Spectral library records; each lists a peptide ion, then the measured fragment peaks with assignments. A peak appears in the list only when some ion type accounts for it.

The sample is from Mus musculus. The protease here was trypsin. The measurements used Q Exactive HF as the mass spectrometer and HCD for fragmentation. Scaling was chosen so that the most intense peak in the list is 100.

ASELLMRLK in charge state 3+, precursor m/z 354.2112
mz=102.056 int=17 <imm. E>
mz=104.053 int=4 <imm. M>
mz=129.102 int=22 <y1-H2O>
mz=130.087 int=18 <y1-NH3>
mz=131.082 int=34 <a2>
mz=141.066 int=7 <b2-H2O>
mz=147.113 int=26 <y1>
mz=159.077 int=22 <b2>
mz=189.087 int=50 <internal-SE-CO>
mz=199.071 int=7 <internal-SE-H2O>
mz=199.181 int=17 <internal-LL-CO>
mz=215.139 int=32 <internal-EL-CO>
mz=217.082 int=71 <internal-SE>
mz=227.177 int=6 <internal-LL>
mz=243.135 int=4 <internal-EL>
mz=330.166 int=13 <internal-SEL>
mz=330.716 int=16 <y5²⁺>
mz=387.258 int=28 <y6²⁺>
mz=416.295 int=13 <y3>
mz=442.775 int=33 <y7-H2O²⁺>
mz=451.780 int=8 <y7²⁺>
mz=495.296 int=15 <y8²⁺>
mz=547.340 int=80 <y4>
mz=660.424 int=100 <y5>
mz=773.509 int=56 <y6>
Confidence: almost certain

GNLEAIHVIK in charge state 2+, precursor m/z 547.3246
mz=102.055 int=23 <imm. E>
mz=110.072 int=61 <imm. H>
mz=129.103 int=62 <y1-H2O>
mz=130.086 int=50 <y1-NH3>
mz=147.113 int=84 <y1>
mz=155.045 int=19 <b2-NH3>
mz=172.072 int=100 <b2>
mz=260.197 int=20 <y2>
mz=285.156 int=19 <b3>
mz=421.256 int=20 <internal-AIHV>
mz=496.327 int=30 <y4>
mz=609.411 int=20 <y5>
mz=680.453 int=60 <y6>
mz=809.491 int=56 <y7>
mz=922.572 int=18 <y8>
Confidence: almost certain

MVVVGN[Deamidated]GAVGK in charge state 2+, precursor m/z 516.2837
mz=104.053 int=41 <imm. M>
mz=129.103 int=43 <y1-H2O>
mz=130.086 int=32 <y1-NH3>
mz=147.113 int=44 <y1>
mz=171.149 int=23 <internal-VV-CO>
mz=199.143 int=10 <internal-VV>
mz=203.121 int=100 <a2>
mz=204.136 int=11 <y2>
mz=231.116 int=75 <b2>
mz=303.203 int=10 <y3>
mz=330.185 int=24 <b3>
mz=431.264 int=15 <y5>
mz=546.295 int=19 <y6>
mz=603.312 int=66 <y7>
mz=702.378 int=44 <y8>
mz=801.447 int=51 <y9>
Confidence: almost certain